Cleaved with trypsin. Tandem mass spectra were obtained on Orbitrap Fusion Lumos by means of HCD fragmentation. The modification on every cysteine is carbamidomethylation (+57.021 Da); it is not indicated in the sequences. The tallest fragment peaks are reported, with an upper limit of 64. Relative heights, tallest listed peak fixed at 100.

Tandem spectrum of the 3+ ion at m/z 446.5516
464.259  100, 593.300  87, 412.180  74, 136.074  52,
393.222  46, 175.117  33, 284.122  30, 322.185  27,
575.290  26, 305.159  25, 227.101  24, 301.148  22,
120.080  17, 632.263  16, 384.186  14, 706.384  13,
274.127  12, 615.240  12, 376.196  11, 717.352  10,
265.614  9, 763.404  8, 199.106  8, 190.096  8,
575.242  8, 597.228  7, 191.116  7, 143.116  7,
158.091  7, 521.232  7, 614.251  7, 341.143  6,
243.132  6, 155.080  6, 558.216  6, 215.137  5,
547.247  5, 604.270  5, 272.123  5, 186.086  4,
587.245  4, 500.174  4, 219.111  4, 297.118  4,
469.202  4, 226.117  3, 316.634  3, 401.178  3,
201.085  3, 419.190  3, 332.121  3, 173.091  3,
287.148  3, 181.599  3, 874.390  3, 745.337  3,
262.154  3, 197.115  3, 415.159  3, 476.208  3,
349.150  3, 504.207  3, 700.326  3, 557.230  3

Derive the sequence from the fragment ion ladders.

The precursor ion at m/z 446.5516 carries charge 3+, so its neutral mass is 1336.633 Da.

y ions in order from the C-terminus, measured from water plus a proton (19.018):
y1 175.117: +156.099 = R
y2 322.185: +147.068 = F
y3 393.222: +71.037 = A
y4 464.259: +71.037 = A
y5 593.300: +129.041 = E
y6 706.384: +113.084 = L/I
y7 763.404: +57.020 = G
Gap between the last y ion and the whole peptide (MH+): 574.24 = a stretch of undetermined residues

Take a proton (1.007) as the start and read the b series from the N-terminus:
b2 227.101: +226.094 = possibly E + P
b3 284.122: +57.021 = G
b4 412.180: +128.058 = Q
b5 575.242: +163.062 = Y
b6 632.263: +57.021 = G
b8 874.390: +242.127 = possibly E + L/I, or K + N

From these steps alone: [gap 226.094]GQYGLEAAFR. Leu and Ile weigh the same, so both are written L.

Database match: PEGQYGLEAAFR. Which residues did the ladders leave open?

Gap 226.094 -> PE (226.095)
The peptide's calculated mass is 1336.641 Da.

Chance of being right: 0.99
Interpreted peaks: {"120.08": "F immonium", "136.07": "Y immonium", "158.09": "y1-17", "173.09": "int(EA-28)", "175.12": "y1", "186.09": "int(GQ)", "191.12": "int(AF-28)", "197.12": "y3^2", "199.11": "a2", "201.09": "int(EA)", "215.14": "int(LE-28)", "219.11": "int(AF)", "227.10": "b2", "243.13": "int(LE)", "272.12": "int(EAA)", "284.12": "b3", "305.16": "y2-17", "322.19": "y2", "349.15": "int(GQY)", "376.20": "y3-17", "384.19": "a4", "393.22": "y3", "412.18": "b4", "419.19": "int(EAAF)", "464.26": "y4", "547.25": "a5", "557.23": "b5-18", "558.22": "b5-17", "575.24": "b5", "575.29": "y5-18", "593.30": "y5", "604.27": "a6", "614.25": "b6-18", "615.24": "b6-17", "632.26": "b6", "706.38": "y6", "763.40": "y7", "874.39": "b8"}